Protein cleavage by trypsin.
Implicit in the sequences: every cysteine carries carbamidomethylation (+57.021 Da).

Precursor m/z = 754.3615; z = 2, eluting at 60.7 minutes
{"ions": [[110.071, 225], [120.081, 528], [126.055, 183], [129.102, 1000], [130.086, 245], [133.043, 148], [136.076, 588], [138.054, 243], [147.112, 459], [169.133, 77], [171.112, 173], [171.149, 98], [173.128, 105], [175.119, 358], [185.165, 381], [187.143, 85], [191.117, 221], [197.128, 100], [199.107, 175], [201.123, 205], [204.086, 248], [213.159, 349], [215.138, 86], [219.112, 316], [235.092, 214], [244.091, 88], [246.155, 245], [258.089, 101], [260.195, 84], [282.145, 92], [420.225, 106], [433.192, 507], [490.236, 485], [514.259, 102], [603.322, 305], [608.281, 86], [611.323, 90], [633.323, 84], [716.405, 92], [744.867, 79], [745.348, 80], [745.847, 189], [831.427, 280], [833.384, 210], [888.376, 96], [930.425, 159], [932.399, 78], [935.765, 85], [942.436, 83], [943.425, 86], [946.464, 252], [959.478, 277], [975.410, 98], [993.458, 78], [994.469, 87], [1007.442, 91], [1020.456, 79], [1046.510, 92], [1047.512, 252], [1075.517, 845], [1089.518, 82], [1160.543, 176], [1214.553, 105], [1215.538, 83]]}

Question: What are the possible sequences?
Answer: FAENSQDLLSNGGR
Match confidence: firm

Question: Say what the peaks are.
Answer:
- 120.081: imm F
- 490.236: y5
- 175.119: y1
- 219.112: b2
- 603.322: y6
- 831.427: y8
- 959.478: y9
- 191.117: a2
- 745.847: precursor-17^2
- 1160.543: y11
- 888.376: b8-17
- 716.405: y7
- 1046.510: y10
- 745.348: precursor-18^2

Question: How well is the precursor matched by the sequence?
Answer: By calculation the m/z is 754.3604, which means an error of +1.4 ppm.

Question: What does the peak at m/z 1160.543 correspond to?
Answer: The ion y11 accounts for m/z 1160.543: the last 11 residues (NSQDLLSNGGR), charge 1+.

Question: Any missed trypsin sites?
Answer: None were missed.

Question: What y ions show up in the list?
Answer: y1, y5, y6, y7, y8, y9, y10 and y11.